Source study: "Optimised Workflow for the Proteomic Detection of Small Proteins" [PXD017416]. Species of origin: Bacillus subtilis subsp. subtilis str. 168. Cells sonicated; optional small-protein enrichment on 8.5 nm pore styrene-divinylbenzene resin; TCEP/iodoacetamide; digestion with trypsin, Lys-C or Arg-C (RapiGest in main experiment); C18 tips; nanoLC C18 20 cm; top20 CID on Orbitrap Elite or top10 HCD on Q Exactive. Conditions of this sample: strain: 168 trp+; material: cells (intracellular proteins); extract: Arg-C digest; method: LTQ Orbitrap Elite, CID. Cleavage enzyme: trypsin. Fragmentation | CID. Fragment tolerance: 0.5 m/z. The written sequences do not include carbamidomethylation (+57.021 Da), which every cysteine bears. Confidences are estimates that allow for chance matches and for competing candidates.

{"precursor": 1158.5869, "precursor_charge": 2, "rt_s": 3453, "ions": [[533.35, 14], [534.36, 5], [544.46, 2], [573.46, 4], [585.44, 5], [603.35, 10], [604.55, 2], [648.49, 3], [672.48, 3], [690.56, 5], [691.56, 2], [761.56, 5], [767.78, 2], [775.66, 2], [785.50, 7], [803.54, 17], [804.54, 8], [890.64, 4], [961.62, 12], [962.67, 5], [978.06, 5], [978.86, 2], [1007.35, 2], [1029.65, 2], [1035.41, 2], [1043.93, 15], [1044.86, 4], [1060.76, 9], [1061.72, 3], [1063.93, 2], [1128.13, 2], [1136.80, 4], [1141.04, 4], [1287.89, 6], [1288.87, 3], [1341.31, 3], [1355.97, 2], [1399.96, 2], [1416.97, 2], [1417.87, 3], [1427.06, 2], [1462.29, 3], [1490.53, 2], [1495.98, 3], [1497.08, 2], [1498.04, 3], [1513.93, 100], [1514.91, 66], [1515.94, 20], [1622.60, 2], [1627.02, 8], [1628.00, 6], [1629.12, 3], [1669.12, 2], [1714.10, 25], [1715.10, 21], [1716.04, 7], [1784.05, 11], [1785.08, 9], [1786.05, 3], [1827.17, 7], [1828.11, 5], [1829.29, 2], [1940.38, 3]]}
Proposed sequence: TEMKISLPENLVAELDGVAMR
Estimated confidence: 99%
Next best: none
PTMs: none
Monoisotopic mass: 2315.1865 Da
Error: -11.8 ppm
Share of listed intensity explained: 82%
Bond coverage: 12 of 20
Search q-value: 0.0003
Protein: Antitoxin EndoAI (ndoAI, P96621)
Position in protein: 8-28
Species: Bacillus subtilis
Residues the ladder does not order: T1-E2, M3-K4, P8-E9, N10-L11, G17-R21
Fragment assignments: 533.35 (y5), 648.49 (y6), 761.56 (y7), 890.64 (y8), 961.62 (y9), 1060.76 (y10), 1287.89 (y12), 1513.93 (y14), 1627.02 (y15), 1714.10 (y16), 1827.17 (y17), 1043.93 (y19^2+), 603.35 (b5), 690.56 (b6), 803.54 (b7), 1029.65 (b9), 1355.97 (b12), 1427.06 (b13), 1669.12 (b15), 1784.05 (b16), 1495.98 (y14-H2O), 585.44 (b5-H2O), 672.48 (b6-H2O), 785.50 (b7-H2O), 775.66 (a7), 534.36 (y5 isotope), 604.55 (b5 isotope), 691.56 (b6 isotope), 804.54 (b7 isotope), 962.67 (y9 isotope), 1061.72 (y10 isotope), 1288.87 (y12 isotope), 1497.08 (y14-H2O isotope), 1514.91 (y14 isotope), 1628.00 (y15 isotope), 1715.10 (y16 isotope), 1785.08 (b16 isotope), 1828.11 (y17 isotope)